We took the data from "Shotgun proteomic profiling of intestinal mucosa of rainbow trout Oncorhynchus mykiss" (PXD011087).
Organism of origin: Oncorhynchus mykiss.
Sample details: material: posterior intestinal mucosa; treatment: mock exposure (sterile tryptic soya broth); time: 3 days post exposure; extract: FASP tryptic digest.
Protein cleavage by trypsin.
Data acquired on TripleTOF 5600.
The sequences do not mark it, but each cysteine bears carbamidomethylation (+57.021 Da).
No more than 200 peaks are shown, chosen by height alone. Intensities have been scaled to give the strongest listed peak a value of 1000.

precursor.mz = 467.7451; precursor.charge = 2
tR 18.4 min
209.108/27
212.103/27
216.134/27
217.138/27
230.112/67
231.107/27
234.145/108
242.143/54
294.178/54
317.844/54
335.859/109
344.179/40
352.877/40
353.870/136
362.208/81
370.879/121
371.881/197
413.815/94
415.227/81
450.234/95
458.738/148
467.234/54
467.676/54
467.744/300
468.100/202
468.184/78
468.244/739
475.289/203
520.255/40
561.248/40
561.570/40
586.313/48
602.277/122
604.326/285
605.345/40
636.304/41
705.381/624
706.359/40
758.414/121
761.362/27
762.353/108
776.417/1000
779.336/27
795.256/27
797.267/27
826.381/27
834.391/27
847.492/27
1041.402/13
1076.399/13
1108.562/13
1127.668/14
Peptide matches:
- SAATELQSK (99%)
Chemical formula: C38H67N11O16 | Precursor mass error: -1.2 ppm | Share of listed intensity explained: 52% | Backbone bonds with an ion: 6 of 8 | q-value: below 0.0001 | Order not shown by the fragments: S1-A2, S8-K9
Peak assignments: 776.42 y7, 705.38 y6, 467.74 precursor++, 604.33 y5, 475.29 y4, 458.74 precursor-H2O++, 758.41 y7-H2O, 234.15 y2, 362.21 y3, 415.23 y8-H2O++, 230.11 b3, 586.31 y5-H2O, 212.10 b3-H2O, 216.13 y2-H2O